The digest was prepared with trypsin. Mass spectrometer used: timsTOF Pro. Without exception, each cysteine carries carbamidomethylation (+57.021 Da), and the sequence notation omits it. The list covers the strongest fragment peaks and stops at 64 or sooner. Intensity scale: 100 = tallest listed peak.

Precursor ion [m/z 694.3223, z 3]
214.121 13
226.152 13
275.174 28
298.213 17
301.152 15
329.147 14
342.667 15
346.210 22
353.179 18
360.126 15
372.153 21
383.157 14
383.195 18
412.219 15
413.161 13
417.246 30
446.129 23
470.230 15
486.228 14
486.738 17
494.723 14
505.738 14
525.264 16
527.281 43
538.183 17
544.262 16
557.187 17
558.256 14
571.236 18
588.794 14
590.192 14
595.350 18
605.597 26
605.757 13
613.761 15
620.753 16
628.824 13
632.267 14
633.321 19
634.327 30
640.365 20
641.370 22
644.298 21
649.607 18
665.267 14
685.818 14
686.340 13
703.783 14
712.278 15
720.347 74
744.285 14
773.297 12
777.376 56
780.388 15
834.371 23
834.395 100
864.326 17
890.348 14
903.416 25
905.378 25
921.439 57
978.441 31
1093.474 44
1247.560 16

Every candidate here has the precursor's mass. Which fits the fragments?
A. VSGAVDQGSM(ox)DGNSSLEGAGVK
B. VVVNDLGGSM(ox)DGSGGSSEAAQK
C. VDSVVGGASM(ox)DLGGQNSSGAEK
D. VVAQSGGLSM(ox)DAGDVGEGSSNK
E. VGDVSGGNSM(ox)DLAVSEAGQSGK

Answer: B

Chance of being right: 99%
Labelled peaks: y2 = 275.174; b3 = 298.213; internal VND = 329.147; y3 = 346.210; y4 = 417.246; b5 = 527.281; y13²⁺ = 620.753; y6 = 633.321; b6 = 640.365; y16-H2O²⁺ = 712.278; y7 = 720.347; y8 = 777.376; y9 = 834.395; y10-H2O = 903.416; y10 = 921.439; y11 = 978.441; y12 = 1093.474; b13 = 1247.560